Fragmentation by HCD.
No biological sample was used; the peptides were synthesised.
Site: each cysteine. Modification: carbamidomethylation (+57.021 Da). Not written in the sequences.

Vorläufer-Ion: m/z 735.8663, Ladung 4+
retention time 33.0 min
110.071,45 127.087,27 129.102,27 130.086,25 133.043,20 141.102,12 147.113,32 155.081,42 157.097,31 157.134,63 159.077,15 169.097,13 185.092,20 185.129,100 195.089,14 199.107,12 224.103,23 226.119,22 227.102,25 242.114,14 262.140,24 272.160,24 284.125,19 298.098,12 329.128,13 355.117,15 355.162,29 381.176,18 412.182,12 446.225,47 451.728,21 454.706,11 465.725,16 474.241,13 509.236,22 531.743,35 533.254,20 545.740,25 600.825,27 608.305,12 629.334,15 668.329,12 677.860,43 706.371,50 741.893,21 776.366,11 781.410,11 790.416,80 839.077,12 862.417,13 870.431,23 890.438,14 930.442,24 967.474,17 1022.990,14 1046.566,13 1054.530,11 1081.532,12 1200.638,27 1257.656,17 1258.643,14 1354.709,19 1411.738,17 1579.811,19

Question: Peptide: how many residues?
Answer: Length: 29 residues.

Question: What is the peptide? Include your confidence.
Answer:
- IASPGPEQVQGHCPAGPGPGPFRLSPSDK [99%]

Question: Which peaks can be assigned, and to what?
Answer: b2 (185.129); y16++ (790.416); a2 (157.134); y14++ (706.371); y4 (446.225); Imm-H (110.071); y13++ (677.860); int PG (155.081); y1 (147.113); int SP-CO (157.097); int PEQ (355.162); y11++ (600.825); y11 (1200.638); int PG-CO (127.087); y1-H2O (129.102); int PE (227.102); y1-NH3 (130.086); b3 (272.160); y2 (262.140); y18-NH3++ (930.442); y17++ (870.431); int SPG-H2O (224.103); int PAG (226.119); int PGPEQ (509.236); y15++ (741.893); int SP (185.092); Imm-C(cam) (133.043); y5 (533.254); y13 (1354.709); y16 (1579.811); int GPE (284.125); int PGPE (381.176); y12 (1257.656); y14 (1411.738); y19++ (967.474); int GHC (355.117); int AS (159.077); y12++ (629.334); y20-NH3++ (1022.990); int GH (195.089); int SPG (242.114); y26+++ (890.438); int PA (169.097); int CPA (329.128); y9 (1046.566); int PGPEQV (608.305); int PE-CO (199.107); int HC (298.098); int GPEQ (412.182); int PA-CO (141.102); y24+++ (839.077); y16-H2O++ (781.410)

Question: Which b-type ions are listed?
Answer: b2 and b3.

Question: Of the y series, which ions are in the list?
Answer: y1, y2, y4, y5, y9, y11, y12, y13, y14, y15, y16, y17, y19, y24 and y26.